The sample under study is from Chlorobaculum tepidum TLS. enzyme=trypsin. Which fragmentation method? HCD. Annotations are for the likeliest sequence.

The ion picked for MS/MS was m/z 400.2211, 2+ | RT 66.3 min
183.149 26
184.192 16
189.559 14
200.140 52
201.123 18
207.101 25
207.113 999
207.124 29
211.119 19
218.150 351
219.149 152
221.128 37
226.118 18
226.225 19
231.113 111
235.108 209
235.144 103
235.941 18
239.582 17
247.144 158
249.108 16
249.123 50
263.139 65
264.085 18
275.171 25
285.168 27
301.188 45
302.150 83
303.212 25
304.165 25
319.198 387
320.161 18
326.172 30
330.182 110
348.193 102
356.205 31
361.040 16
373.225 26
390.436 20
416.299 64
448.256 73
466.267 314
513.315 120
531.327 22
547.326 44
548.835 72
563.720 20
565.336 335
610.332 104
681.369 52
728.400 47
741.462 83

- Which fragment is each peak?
  218.150 (y2), 319.198 (y3), 466.267 (y4), 565.336 (y5), 728.400 (y6), 235.108 (b2), 200.140 (y2-H2O), 201.123 (y2-NH3), 301.188 (y3-H2O), 448.256 (y4-H2O), 547.326 (y5-H2O), 207.113 (a2), 219.149 (VF-CO internal), 221.128 (FT-CO internal), 231.113 (FT-H2O internal), 235.144 (YV-CO internal), 247.144 (VF internal), 249.123 (FT internal), 263.139 (YV internal), 302.150 (FTA-H2O internal), 320.161 (FTA internal), 330.182 (VFT-H2O internal), 348.193 (VFT internal)

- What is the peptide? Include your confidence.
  {"AYVFTAK": "confident, 99%"}

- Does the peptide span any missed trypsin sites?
  Count: 0.

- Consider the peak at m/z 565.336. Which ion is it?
  m/z 565.336 is identified as y5, representing the last 5 residues (VFTAK), charge 1+.

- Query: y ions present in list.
  y2, y3, y4, y5 and y6.

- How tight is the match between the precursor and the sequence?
  The theoretical m/z is 400.2211, which gives an error of +0.1 ppm.